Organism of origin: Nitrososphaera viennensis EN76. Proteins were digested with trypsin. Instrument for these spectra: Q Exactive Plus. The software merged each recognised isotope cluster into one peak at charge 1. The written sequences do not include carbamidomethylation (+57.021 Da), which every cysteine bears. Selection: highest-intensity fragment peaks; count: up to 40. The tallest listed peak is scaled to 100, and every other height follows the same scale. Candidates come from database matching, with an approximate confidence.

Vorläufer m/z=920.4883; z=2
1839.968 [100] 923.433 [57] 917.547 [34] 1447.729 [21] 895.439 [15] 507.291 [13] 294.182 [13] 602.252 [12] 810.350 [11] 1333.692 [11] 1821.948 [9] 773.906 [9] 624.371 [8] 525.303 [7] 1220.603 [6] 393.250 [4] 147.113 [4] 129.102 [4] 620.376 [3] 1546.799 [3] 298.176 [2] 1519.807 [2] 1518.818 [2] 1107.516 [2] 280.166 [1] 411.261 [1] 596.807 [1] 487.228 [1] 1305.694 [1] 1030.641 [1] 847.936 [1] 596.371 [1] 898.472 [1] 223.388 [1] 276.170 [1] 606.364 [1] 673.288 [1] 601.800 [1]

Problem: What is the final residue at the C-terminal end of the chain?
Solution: Residue: lysine (K).

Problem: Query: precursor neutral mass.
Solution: 1838.962 Da, calculated as (m/z − 1.00728) × 2.

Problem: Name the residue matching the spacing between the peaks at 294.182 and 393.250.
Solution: The distance between the peaks is 99.068, which fits the residue mass of valine (V), 99.068.

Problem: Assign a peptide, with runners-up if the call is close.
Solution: TNRDDAHIPSLINVFK [0.99]

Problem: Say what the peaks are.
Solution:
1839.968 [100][precursor] 923.433 [57][b8] 917.547 [34][y8] 1447.729 [21][b13] 895.439 [15][a8] 507.291 [13][y4] 294.182 [13][y2] 602.252 [12][b5] 810.350 [11][b7] 1333.692 [11][b12] 1821.948 [9][unassigned] 773.906 [9][b14++] 624.371 [8][int. PSLINV] 525.303 [7][int. PSLIN] 1220.603 [6][b11] 393.250 [4][y3] 147.113 [4][y1] 129.102 [4][y1-H2O] 620.376 [3][y5] 1546.799 [3][b14] 298.176 [2][int. IPS] 1519.807 [2][unassigned] 1518.818 [2][unassigned] 1107.516 [2][b10] 280.166 [1][int. IPS-H2O] 411.261 [1][int. IPSL] 596.807 [1][unassigned] 487.228 [1][b4] 1305.694 [1][a12] 1030.641 [1][y9] 847.936 [1][unassigned] 596.371 [1][unassigned] 898.472 [1][unassigned] 223.388 [1][unassigned] 276.170 [1][y2-H2O] 606.364 [1][unassigned] 673.288 [1][b6] 601.800 [1][b11-H2O++]

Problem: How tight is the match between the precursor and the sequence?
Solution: Since the calculated m/z is 920.4892, the error works out to -1.0 ppm.

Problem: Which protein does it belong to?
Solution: NADH-quinone oxidoreductase subunit C (nuoC, A0A060HQG4), residues 161 to 176.

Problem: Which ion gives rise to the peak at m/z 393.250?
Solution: m/z 393.250 is assigned as y3, that is, the last 3 residues (VFK), charge 1+.